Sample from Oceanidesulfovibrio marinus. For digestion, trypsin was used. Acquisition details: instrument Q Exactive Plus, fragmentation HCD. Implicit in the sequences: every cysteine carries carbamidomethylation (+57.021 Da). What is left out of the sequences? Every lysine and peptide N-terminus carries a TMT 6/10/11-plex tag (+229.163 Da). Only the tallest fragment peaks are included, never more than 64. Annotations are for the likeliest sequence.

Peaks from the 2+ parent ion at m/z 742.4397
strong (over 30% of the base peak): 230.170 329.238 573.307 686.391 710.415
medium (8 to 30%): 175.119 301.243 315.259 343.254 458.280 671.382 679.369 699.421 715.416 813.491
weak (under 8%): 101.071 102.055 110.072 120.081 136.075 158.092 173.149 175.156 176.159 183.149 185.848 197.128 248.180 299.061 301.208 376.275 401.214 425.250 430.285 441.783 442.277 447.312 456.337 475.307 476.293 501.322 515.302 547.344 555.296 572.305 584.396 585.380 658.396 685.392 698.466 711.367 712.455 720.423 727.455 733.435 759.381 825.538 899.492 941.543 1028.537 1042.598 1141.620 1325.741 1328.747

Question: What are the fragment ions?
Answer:
175.119: y(1) +R
442.277: y(4) +PIG
671.382: y(6) +QT
899.492: y(8) +ID
1028.537: y(9) +E
1141.620: y(10) +I
343.254: b(1) +I
456.337: b(2) +I
585.380: b(3) +E
698.466: b(4) +I
813.491: b(5) +D
941.543: b(6) +Q
1042.598: b(7) +T
158.092: y(1)-NH3
425.250: y(4)-NH3
315.259: a(1)
733.435: parent-H2O++
101.071: imm. Q
102.055: imm. E
230.170: cleaved tag

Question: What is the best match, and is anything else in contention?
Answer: IIEIDQTPIGR
P(correct): 0.99

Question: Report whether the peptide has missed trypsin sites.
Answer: None were missed.

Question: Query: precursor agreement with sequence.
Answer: The computed m/z is 742.4377; the error is therefore +2.7 ppm.